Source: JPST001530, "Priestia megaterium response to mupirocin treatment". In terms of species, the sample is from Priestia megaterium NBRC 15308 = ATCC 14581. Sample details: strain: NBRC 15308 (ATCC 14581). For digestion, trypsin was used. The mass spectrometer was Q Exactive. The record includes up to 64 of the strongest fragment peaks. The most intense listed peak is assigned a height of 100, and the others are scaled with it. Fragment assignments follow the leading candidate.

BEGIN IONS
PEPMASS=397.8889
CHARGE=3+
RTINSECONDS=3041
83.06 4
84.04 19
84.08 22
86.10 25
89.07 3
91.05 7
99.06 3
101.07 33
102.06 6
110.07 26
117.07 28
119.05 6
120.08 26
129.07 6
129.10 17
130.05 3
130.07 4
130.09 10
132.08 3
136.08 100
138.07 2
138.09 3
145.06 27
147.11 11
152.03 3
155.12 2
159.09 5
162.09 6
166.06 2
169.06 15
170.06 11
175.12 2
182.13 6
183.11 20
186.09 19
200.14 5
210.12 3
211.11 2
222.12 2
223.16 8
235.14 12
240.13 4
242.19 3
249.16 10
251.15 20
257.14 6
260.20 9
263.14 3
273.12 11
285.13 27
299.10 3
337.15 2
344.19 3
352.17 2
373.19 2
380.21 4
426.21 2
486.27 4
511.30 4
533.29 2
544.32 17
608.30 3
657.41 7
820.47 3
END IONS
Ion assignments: y1 +K = 147.11 | y2 +L = 260.20 | y4 +FH = 544.32 | y5 +L = 657.41 | y6 +Y = 820.47 | b2 +SG = 145.06 | b3 +Q = 273.12 | y1-H2O = 129.10 | y1-NH3 = 130.09 | y2-H2O = 242.19 | a2 = 117.07 | int GQ = 186.09 | int HL-CO = 223.16 | int VY-CO = 235.14 | int HL = 251.15 | int FH-CO = 257.14 | int VY = 263.14 | int FH = 285.13 | int LFHL = 511.30 | imm. Q-NH3 = 84.04 | imm. K-NH3 = 84.08 | imm. L/I = 86.10 | imm. Q = 101.07 | imm. H = 110.07 | imm. F = 120.08 | imm. Y = 136.08
Top hit: SGQVYLFHLK
Probability: 0.99
PTMs: none
Calculated mass: 1190.6448 Da
Matched intensity: 74%
Backbone bonds with an ion: 7 of 9
From protein: TIR domain protein (BG04_4572, A0A0B6AD42)
Location: 240-249
Organism: Priestia megaterium
Measured neutral mass: 1190.645 Da
Order not fixed by the main ion series: S1-G2, F7-H8